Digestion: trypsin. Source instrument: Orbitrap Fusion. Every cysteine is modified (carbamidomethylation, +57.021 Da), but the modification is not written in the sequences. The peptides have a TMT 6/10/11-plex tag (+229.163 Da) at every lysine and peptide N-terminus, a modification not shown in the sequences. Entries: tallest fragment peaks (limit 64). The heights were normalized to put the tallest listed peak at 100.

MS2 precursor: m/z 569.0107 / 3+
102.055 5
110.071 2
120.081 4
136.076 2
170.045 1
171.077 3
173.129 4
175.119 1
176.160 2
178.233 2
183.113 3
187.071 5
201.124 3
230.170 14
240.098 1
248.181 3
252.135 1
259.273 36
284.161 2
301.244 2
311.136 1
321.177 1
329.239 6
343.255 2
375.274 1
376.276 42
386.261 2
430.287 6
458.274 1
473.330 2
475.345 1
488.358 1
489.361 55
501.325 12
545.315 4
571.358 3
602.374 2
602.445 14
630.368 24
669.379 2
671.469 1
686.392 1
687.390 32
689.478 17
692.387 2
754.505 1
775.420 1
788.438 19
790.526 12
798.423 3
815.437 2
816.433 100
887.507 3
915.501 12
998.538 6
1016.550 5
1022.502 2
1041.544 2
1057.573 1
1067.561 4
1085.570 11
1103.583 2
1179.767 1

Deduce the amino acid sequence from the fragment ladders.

Precursor record: m/z 569.0107 | charge 3+ | neutral mass 1704.010 Da.

The y ladder begins at 19.018 (water plus a proton) and is read from the C-terminus:
y1 376.276: +357.258 = K(+229.16)
y2 489.361: +113.085 = L/I
y3 602.445: +113.084 = L/I
y4 689.478: +87.033 = S
y5 790.526: +101.048 = T
Subtract the last y ion from the whole peptide (MH+): 914.49 = a gap (residues unknown)

We read the b series from the N-terminus, starting from a proton (1.007):
b1 329.239: +328.232 = V with the terminal +229.16
b2 430.287: +101.048 = T
b3 501.325: +71.038 = A
b4 630.368: +129.043 = E
b5 687.390: +57.022 = G
b6 816.433: +129.043 = E
b7 915.501: +99.068 = V
b8 1016.550: +101.049 = T
b9 1103.583: +87.033 = S
MH+ minus water minus the last b ion: 583.42 = a gap (residues unknown)

Peptide matched to the spectrum: VTAEGEVTSLLK, computed mass 1704.007 Da. Telling L from I takes more than these masses.

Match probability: 0.99
Identified fragments:
* 102.055 = immonium E
* 173.129 = internal VT-CO
* 183.113 = internal VT-H2O
* 187.071 = internal EG
* 201.124 = internal VT
* 230.170 = tag ion
* 301.244 = a1
* 329.239 = b1
* 376.276 = y1
* 430.287 = b2
* 473.330 = a3
* 489.361 = y2
* 501.325 = b3
* 602.374 = a4
* 602.445 = y3
* 630.368 = b4
* 669.379 = b5-H2O
* 671.469 = y4-H2O
* 687.390 = b5
* 689.478 = y4
* 788.438 = a6
* 790.526 = y5
* 798.423 = b6-H2O
* 816.433 = b6
* 887.507 = a7
* 915.501 = b7
* 998.538 = b8-H2O
* 1016.550 = b8
* 1085.570 = b9-H2O
* 1103.583 = b9